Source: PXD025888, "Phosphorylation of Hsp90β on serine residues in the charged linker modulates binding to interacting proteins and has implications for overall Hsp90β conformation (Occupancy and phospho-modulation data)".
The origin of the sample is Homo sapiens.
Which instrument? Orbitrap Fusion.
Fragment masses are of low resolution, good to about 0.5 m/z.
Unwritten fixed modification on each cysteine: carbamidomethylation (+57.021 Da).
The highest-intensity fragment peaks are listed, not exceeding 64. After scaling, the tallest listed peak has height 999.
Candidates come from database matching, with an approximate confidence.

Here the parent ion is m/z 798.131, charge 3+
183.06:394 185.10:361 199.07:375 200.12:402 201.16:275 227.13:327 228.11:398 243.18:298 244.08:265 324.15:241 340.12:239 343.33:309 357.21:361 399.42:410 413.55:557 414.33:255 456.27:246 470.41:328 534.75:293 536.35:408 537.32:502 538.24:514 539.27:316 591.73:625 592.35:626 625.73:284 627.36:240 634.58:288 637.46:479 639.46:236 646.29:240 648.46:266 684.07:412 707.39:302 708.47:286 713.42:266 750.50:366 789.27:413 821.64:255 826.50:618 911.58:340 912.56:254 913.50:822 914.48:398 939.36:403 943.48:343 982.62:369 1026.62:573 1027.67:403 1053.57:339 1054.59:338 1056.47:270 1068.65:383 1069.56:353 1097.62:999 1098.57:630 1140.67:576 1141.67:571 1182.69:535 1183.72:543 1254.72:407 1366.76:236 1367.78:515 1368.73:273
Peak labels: [(399.42, "y3"), (536.35, "y4"), (637.46, "y5"), (750.50, "y6"), (913.50, "y7"), (1026.62, "y8"), (1097.62, "y9"), (627.36, "y16³⁺"), (713.42, "b6"), (357.21, "b6²⁺"), (826.50, "b7"), (470.41, "b8²⁺"), (1068.65, "b9"), (534.75, "b9²⁺"), (1182.69, "b10"), (591.73, "b10²⁺"), (648.46, "b11²⁺"), (1366.76, "b12"), (684.07, "b12²⁺"), (456.27, "b12³⁺"), (639.46, "b11-H2O²⁺"), (914.48, "y7 isotope"), (1027.67, "y8 isotope"), (1098.57, "y9 isotope")]
Peptide: K(+8)R(+10)PNQALLENIALYLTHMLK(+8), probability 0.99
Modified residues: a heavy SILAC label on K1, a heavy SILAC label on R2 and a heavy SILAC label on K20
Formula: C89[13C]18H180N22[15N]8O28S
Intensity explained: 42%
Source protein: Cysteine--tRNA ligase, cytoplasmic (CARS1, P49589)
Position in protein: 537-556
Species: Homo sapiens